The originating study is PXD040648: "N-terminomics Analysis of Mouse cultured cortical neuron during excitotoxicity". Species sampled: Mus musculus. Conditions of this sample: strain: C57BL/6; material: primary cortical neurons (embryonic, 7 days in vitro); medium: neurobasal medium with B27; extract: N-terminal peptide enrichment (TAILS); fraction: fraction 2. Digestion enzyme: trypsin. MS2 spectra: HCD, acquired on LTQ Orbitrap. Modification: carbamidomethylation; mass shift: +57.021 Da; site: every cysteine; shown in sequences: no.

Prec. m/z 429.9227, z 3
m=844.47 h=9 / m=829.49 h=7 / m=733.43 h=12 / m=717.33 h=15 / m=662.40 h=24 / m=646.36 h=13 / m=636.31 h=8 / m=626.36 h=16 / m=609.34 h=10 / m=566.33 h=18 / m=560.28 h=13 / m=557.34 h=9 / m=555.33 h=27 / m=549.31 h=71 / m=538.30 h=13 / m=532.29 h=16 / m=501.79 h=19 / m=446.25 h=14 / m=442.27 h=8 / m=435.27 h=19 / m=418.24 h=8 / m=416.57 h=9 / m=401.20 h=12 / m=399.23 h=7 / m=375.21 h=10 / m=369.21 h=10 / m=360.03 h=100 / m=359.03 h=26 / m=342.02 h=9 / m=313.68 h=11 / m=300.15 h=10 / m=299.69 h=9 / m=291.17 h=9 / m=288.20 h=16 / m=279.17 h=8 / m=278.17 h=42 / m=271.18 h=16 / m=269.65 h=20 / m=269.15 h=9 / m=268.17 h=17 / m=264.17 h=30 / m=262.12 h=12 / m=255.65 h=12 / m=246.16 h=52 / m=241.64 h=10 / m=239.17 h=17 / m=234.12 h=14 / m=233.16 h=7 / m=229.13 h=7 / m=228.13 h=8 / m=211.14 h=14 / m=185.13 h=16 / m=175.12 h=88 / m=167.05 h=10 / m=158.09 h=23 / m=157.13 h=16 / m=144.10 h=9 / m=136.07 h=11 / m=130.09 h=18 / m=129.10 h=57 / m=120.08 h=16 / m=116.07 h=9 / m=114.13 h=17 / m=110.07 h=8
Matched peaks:
y1: 175.12
y2: 288.20
y3: 435.27
y4: 549.31
y5: 662.40
y6: 733.43
y9^2: 566.33
b4: 555.33
b4^2: 278.17
b5: 626.36
b5^2: 313.68
y1-NH3: 158.09
y2-NH3: 271.18
y3-NH3: 418.24
y4-NH3: 532.29
y7-NH3: 844.47
b4-NH3: 538.30
b4-NH3^2: 269.65
b5-NH3: 609.34
a1: 129.10
int. AI-CO: 157.13
int. AI: 185.13
int. IN: 228.13
int. NF-CO: 234.12
int. NF: 262.12
int. INF: 375.21
imm(F): 120.08
Sequence: (me2)-QK(me2)NQAINFLR
Confidence in the match: probable, 90%
Modified residues: dimethylation on the N-terminus and dimethylation on K2 | Elemental formula: C58H98N18O15 | Monoisotopic mass: 1286.7459 Da | Error: +0.3 ppm | Explained intensity: 51% | Bonds covered: 7 of 9